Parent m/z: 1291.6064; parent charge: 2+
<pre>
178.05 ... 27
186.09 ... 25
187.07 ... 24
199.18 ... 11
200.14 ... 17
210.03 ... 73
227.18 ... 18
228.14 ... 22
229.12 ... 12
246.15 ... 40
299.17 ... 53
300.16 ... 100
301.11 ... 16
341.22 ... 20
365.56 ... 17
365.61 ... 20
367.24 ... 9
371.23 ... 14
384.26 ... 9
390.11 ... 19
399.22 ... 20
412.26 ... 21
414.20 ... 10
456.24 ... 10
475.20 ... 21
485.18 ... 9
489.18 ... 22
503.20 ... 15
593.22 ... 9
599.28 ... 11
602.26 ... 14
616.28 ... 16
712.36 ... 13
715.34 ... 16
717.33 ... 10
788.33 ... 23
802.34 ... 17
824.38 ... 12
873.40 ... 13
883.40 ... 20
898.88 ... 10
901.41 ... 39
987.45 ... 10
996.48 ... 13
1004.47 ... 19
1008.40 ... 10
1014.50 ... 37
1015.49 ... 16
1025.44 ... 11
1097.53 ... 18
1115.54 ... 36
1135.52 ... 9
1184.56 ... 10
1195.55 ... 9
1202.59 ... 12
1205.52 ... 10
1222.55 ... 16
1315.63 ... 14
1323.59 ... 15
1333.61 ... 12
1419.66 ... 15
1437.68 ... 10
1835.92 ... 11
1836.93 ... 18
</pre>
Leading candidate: GELVGGC[+57.0215]DILTSMYENGELANILN (prob. 0.90)
Formula: C109H176N28O40S2; Bond coverage: 11 of 23; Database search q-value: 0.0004; Neutral mass: 2581.198 Da; Residues whose order the peaks leave open: G1-E2, G6-D8, Y14-I22, L23-N24
Explained peaks: 187.07 b2; 228.14 y2-H2O; 229.12 y2-NH3; 246.15 y2; 299.17 int. LAN; 300.16 b3; 301.11 int. ENG; 341.22 y3-H2O; 371.23 a4; 390.11 int. GGC[+57.0215]D; 399.22 b4; 412.26 int. LANI; 414.20 int. NGEL; 456.24 b5; 788.33 b8; 883.40 b9-H2O; 901.41 b9; 996.48 b10-H2O; 1014.50 b10; 1097.53 b11-H2O; 1115.54 b11; 1184.56 b12-H2O; 1202.59 b12; 1333.61 b13

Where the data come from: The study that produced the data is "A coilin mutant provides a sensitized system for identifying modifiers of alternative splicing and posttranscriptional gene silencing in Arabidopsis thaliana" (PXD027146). The biological material was derived from Arabidopsis thaliana. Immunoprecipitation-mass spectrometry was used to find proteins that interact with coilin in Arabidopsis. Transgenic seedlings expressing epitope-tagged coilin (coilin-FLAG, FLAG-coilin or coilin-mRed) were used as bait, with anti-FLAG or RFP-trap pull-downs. Experimental condition: strain: Col-0; material: seedlings; time: 2 weeks old. The digesting enzyme was trypsin. MS/MS on Q Exactive, fragmentation by HCD.